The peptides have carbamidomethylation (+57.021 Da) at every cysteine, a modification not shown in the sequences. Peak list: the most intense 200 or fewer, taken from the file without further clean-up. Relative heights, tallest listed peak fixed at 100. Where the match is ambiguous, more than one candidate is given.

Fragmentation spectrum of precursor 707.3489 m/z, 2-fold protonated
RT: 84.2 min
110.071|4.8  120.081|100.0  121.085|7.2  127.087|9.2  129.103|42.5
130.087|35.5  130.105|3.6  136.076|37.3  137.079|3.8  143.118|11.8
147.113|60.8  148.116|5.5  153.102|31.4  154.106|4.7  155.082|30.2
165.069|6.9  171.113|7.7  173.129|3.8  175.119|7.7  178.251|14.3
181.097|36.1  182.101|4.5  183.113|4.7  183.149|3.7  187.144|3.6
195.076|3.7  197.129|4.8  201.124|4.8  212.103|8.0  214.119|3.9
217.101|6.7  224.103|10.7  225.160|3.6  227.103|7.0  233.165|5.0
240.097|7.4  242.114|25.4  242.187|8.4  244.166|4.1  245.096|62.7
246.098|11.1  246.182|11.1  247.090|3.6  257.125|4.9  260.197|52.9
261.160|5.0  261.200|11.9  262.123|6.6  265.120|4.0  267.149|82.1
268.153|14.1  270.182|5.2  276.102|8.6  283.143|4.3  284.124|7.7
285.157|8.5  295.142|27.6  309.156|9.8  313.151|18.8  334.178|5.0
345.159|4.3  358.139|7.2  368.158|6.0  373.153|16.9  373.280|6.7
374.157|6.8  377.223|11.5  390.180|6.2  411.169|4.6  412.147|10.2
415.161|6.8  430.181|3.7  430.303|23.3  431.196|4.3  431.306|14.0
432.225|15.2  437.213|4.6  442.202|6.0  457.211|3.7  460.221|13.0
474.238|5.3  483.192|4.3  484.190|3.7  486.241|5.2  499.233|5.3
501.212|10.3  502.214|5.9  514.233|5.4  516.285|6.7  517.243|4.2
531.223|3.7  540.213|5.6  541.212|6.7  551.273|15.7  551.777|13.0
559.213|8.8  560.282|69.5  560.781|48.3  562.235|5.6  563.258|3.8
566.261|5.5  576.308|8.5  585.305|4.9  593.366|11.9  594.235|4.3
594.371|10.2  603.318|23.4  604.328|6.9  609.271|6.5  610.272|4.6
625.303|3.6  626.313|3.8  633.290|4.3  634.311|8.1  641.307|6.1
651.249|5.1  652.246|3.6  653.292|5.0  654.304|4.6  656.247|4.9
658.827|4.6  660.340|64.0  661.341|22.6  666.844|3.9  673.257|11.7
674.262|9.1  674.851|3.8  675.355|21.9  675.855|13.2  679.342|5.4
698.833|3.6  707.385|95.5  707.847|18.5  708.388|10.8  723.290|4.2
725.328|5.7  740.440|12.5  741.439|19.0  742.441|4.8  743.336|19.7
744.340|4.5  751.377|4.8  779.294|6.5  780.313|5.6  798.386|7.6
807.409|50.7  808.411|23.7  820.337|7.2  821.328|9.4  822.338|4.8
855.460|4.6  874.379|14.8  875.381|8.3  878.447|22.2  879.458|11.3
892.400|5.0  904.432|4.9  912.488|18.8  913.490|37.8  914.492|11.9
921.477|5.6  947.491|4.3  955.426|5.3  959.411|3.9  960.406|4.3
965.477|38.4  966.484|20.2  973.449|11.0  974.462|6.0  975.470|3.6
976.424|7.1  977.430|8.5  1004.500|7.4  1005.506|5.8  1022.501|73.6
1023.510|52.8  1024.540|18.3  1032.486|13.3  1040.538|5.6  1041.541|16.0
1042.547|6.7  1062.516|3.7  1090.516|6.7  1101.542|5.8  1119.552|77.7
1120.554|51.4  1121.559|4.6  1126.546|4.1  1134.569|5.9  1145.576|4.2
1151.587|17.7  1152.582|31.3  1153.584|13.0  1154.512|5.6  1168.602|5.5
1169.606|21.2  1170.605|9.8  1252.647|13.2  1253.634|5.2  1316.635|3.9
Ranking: {"FFPGSAFGPEMVK": "99%"}
Modifications: none; Chemical formula: C68H96N14O17S; Mass error: +2.4 ppm; Intensity explained: 46%; Bond coverage: 10 of 12; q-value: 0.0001; Measured neutral mass: 1412.683 Da; Residues the ladder does not order: P9-E10
Assigned peaks:
  147.113 y_1
  246.182 y_2
  377.223 y_3
  603.318 y_5
  660.340 y_6
  807.409 y_7
  878.447 y_8
  965.477 y_9
  1022.501 y_10
  1119.552 y_11
  560.282 y_11²⁺
  295.142 b_2
  129.103 y_1-H2O
  130.087 y_1-NH3
  585.305 y_5-H2O
  474.238 y_9-H2O²⁺
  1101.542 y_11-H2O
  551.273 y_11-H2O²⁺
  625.303 y_12-NH3²⁺
  267.149 a_2
  698.833 p-NH3²⁺
  127.087 internal PG-CO
  155.082 internal PG
  224.103 internal PGS-H2O
  227.103 internal PE
  242.114 internal PGS
  284.124 internal GPE
  313.151 internal PGSA
  431.196 internal FGPE
  457.211 internal PEMV
  460.221 internal PGSAF
  517.243 internal PGSAFG
  120.081 imm. F
  121.085 imm. F iso1
  130.105 y_1-H2O iso1
  148.116 y_1 iso1
  268.153 a_2 iso1
  551.777 y_11-H2O²⁺ iso1
  560.781 y_11²⁺ iso1
  661.341 y_6 iso1
  808.411 y_7 iso1
  879.458 y_8 iso1
  966.484 y_9 iso1
  1023.510 y_10 iso1
  1120.554 y_11 iso1
  1121.559 y_11 iso2

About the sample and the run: The analysed material came from Moorella thermoacetica ATCC 39073. Sample details: strain: ATCC 39073. The peptides result from digestion with trypsin. The mass spectrometer used was Orbitrap Fusion Lumos, with HCD as the fragmentation method.